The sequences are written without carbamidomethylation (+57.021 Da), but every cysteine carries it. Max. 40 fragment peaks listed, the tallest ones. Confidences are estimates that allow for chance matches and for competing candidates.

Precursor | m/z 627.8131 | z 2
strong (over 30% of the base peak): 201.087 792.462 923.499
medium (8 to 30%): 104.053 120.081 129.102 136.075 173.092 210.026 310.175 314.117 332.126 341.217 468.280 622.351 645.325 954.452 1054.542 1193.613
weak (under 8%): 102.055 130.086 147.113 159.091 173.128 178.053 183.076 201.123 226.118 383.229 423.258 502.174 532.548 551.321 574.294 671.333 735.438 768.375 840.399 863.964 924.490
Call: EAMMGLAQLYK
Certainty: 70%
Competing matches: EAMMGLAQIYK [30%]
Neutral mass: 1253.612 Da
Fragment ions, assuming the first: a1 (102.06) | M immonium (104.05) | y1-H2O (129.10) | y1-NH3 (130.09) | Y immonium (136.08) | y1 (147.11) | a2 (173.09) | b2-H2O (183.08) | b2 (201.09) | y2 (310.18) | b3-H2O (314.12) | b3 (332.13) | y3 (423.26) | b5-H2O (502.17) | y4 (551.32) | y5 (622.35) | y6 (735.44) | y7 (792.46) | y8 (923.50) | y9 (1054.54)

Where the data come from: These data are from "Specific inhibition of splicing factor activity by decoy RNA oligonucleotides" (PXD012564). In terms of species, the sample is from Homo sapiens. Recorded for this sample: strain: HEK293; material: nuclear extract; extract: biotinylated RNA oligonucleotide pull-down. The sample was digested using trypsin. Tandem mass spectra were obtained on Q Exactive. These are deconvoluted peaks, so an ion of higher charge, the precursor included, can appear at its 1+ m/z.